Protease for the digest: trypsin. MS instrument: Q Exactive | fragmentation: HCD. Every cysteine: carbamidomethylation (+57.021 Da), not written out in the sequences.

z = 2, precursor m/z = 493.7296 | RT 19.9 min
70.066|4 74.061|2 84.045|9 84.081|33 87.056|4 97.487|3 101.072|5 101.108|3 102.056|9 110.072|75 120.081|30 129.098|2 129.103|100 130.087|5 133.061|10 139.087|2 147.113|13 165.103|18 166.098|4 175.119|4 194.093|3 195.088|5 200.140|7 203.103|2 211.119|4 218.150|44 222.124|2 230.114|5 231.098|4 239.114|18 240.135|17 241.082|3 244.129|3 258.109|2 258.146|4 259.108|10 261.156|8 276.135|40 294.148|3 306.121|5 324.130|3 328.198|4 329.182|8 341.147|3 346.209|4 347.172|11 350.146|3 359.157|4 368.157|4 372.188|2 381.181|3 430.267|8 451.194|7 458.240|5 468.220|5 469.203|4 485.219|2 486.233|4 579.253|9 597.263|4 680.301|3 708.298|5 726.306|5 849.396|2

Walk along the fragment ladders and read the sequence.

Precursor at m/z 493.7296 and 2+, hence neutral mass 985.445 Da.

y-ion series, C-terminus onward, starting at 19.018 (water plus a proton):
y1 133.061: +114.043 = N
y2 261.156: +128.095 = K
y(n) 849.396: +588.240 = a gap that this step does not resolve
The whole peptide (MH+) lies 137.06 above the last y ion, matching H

Series: b; read from: N-terminus; start: a proton (1.007):
b2 239.114: +238.107 = a mass that would fit H + T
b3 368.157: +129.043 = E
b4 469.203: +101.046 = T
b5 597.263: +128.060 = Q
b6 726.306: +129.043 = E
From the end of the b ladder to the whole peptide (MH+, less water): 242.14 = a mass that would fit E + L/I, or K + N

The complement of y 849.396 lies 101.05 from b 239.114: T

Peptide matched to the spectrum: HTETQEKN, computed mass 985.446 Da.

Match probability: 0.90
Annotated peaks: 110.072 -> imm H; 84.081 -> imm K-NH3; 239.114 -> b2; 133.061 -> y1; 102.056 -> imm E; 84.045 -> imm E-H2O; 579.253 -> b5-H2O; 261.156 -> y2; 451.194 -> b4-H2O; 726.306 -> b6; 708.298 -> b6-H2O; 101.072 -> imm Q; 211.119 -> a2; 87.056 -> imm N; 597.263 -> b5; 469.203 -> b4; 368.157 -> b3; 359.157 -> int(ETQ); 101.108 -> imm K; 244.129 -> y2-NH3; 341.147 -> int(ETQ-H2O); 350.146 -> b3-H2O; 74.061 -> imm T; 849.396 -> y7; 485.219 -> p-NH3 2+; 372.188 -> y3-H2O